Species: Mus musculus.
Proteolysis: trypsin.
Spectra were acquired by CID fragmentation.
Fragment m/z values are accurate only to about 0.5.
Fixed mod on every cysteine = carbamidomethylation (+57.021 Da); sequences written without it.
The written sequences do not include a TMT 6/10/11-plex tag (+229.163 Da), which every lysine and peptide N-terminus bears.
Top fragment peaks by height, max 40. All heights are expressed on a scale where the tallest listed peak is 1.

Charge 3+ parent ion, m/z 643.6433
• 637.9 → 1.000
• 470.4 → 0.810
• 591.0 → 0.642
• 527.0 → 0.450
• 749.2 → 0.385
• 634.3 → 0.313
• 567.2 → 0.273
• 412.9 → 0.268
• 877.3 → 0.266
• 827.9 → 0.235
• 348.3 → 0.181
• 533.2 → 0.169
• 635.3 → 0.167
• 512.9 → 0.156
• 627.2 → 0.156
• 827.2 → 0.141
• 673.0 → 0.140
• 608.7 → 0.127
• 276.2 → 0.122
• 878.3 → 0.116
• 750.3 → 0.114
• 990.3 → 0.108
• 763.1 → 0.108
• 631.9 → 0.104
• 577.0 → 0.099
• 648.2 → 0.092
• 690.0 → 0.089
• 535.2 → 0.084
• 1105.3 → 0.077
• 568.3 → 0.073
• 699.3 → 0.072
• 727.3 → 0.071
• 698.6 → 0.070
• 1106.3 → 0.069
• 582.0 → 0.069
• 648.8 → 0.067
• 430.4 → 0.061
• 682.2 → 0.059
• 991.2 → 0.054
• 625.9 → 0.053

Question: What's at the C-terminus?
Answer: Arginine, i.e. R.

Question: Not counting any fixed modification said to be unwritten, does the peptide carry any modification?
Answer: No modification to report.

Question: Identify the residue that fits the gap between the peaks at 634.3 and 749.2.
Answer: The step is 114.9; aspartate (D) has residue mass 115.0 and matches it.

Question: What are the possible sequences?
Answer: EAHQEDLQDTGAETR
Estimated confidence: 99%
Other candidates: n/a

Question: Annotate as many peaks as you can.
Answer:
ion	m/z
prec-H2O^3	637.9
b6^2	470.4
b8^2	591.0
b7^2	527.0
y7	749.2
y6	634.3
b3	567.2
b5^2	412.9
y8	877.3
b13^2	827.9
b4^2	348.3
y5	533.2
y6+i	635.3
y11-H2O^2	608.7
y2	276.2
y8+i	878.3
y9	990.3
b12^2	763.1
b9^2	648.2
y10	1105.3
b3+i	568.3
b10^2	699.3
b11^2	727.3
y12^2	682.2
y9+i	991.2

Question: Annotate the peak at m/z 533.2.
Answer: m/z 533.2, ion y5, the last 5 residues (GAETR), charge 1+.

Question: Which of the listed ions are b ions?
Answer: b3, b4, b5, b6, b7, b8, b9, b10, b11, b12 and b13.

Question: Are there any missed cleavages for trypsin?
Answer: Zero missed sites.

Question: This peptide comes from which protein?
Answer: Protein FAM184B (Fam184b, Q0KK56), residues 70 to 84.